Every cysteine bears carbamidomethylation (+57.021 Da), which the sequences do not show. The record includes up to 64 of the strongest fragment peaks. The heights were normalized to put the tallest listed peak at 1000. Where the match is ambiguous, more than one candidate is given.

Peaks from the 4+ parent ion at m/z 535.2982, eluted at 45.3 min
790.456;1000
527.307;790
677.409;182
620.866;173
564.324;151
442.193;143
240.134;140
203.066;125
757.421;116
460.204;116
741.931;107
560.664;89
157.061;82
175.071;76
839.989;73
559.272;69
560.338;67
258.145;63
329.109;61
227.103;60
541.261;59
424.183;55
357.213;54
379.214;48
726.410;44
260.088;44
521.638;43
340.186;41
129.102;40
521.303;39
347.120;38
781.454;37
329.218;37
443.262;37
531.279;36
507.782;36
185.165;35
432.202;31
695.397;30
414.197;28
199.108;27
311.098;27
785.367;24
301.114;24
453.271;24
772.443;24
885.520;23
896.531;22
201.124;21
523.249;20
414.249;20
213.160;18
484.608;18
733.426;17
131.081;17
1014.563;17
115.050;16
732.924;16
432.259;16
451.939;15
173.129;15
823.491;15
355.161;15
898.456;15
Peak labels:
m/z 432.259: y3
m/z 757.421: y6
m/z 379.214: y6++
m/z 885.520: y7
m/z 443.262: y7++
m/z 1014.563: y8
m/z 507.782: y8++
m/z 564.324: y9++
m/z 620.866: y10++
m/z 414.249: y10+++
m/z 677.409: y11++
m/z 451.939: y11+++
m/z 741.931: y12++
m/z 790.456: y13++
m/z 527.307: y13+++
m/z 839.989: y14++
m/z 896.531: y15++
m/z 203.066: b2
m/z 260.088: b3
m/z 347.120: b4
m/z 460.204: b5
m/z 559.272: b6
m/z 785.367: b8
m/z 898.456: b9
m/z 129.102: y1-H2O
m/z 258.145: y2-H2O
m/z 732.924: y12-H2O++
m/z 781.454: y13-H2O++
m/z 329.109: b4-H2O
m/z 442.193: b5-H2O
m/z 541.261: b6-H2O
m/z 175.071: a2
m/z 531.279: a6
m/z 173.129: internal SL-CO
m/z 185.165: internal LV-CO
m/z 199.108: internal PE-CO
m/z 201.124: internal SL
m/z 213.160: internal LV
m/z 227.103: internal PE
m/z 340.186: internal PEL
m/z 357.213: internal GSLV
m/z 453.271: internal PELL
m/z 695.397: internal PELLLE
m/z 733.426: y12-H2O++ isotope
Proposed peptide: SDGSLVPELLLEKPLDREK (99%)
Modified residues: none
Mass error: +0.3 ppm
Share of listed intensity explained: 83%
Bond coverage: 13 of 18

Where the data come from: Peptide fragmentation: HCD. The sample consists of synthetic peptides.